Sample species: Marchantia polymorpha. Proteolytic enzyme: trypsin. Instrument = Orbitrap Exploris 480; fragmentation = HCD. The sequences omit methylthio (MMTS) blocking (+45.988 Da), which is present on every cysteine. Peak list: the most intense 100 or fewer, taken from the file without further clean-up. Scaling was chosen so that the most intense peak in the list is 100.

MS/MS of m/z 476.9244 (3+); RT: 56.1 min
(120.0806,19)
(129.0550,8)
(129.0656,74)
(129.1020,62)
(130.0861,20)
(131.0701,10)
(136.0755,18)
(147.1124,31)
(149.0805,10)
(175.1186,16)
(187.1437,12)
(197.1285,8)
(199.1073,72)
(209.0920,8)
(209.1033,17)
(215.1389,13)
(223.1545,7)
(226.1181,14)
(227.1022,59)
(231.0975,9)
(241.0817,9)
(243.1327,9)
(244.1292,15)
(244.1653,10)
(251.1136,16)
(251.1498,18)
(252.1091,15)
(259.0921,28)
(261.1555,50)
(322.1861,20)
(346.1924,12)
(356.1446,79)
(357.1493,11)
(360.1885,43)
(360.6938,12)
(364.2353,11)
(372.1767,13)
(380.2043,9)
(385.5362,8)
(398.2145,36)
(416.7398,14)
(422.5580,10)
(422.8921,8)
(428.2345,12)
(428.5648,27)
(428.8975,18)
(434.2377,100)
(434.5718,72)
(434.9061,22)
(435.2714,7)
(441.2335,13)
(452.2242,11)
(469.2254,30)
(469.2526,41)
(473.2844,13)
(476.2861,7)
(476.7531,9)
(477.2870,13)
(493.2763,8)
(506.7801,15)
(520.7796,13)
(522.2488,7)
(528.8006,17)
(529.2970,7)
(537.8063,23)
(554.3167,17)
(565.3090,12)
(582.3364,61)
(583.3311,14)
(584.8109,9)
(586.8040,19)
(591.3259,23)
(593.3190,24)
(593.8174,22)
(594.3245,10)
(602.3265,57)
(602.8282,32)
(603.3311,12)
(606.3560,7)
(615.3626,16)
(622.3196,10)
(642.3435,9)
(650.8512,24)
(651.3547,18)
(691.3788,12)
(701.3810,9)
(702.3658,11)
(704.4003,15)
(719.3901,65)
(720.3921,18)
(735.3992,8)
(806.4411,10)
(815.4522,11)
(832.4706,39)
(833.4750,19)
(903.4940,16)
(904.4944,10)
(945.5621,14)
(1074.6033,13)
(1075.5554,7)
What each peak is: 147.11 y1; 261.16 y2; 398.21 y3; 469.25 y4; 582.34 y5; 719.39 y6; 832.47 y7; 416.74 y7^2; 945.56 y8; 473.28 y8^2; 1074.60 y9; 537.81 y9^2; 602.33 y10^2; 650.85 y11^2; 434.24 y11^3; 129.07 b2; 226.12 b3; 584.81 b11^2; 129.10 y1-H2O; 130.09 y1-NH3; 244.13 y2-NH3; 380.20 y3-H2O; 452.22 y4-NH3; 565.31 y5-NH3; 702.37 y6-NH3; 815.45 y7-NH3; 528.80 y9-H2O^2; 593.32 y10-H2O^2; 642.34 y11-NH3^2; 322.19 internal HLA; 356.14 internal PEE; 364.24 internal ILH; 372.18 internal EEI; 435.27 internal LHLA; 469.23 internal PEEI; 493.28 internal EILH; 357.15 internal PEE 13C; 434.57 y11^3 13C; 434.91 y11^3 13C2; 593.82 y10-H2O^2 13C; 594.32 y10-H2O^2 13C2; 602.83 y10^2 13C; 603.33 y10^2 13C2; 651.35 y11^2 13C; 720.39 y6 13C; 833.48 y7 13C
Call: GAPEEILHLAHNK
Chance of being right: 0.99
Runners-up: none close
Mods: none; Explained intensity: 61%; Bonds covered: 11 of 12; Measured neutral mass: 1427.751 Da; Order taken from the database: G1-A2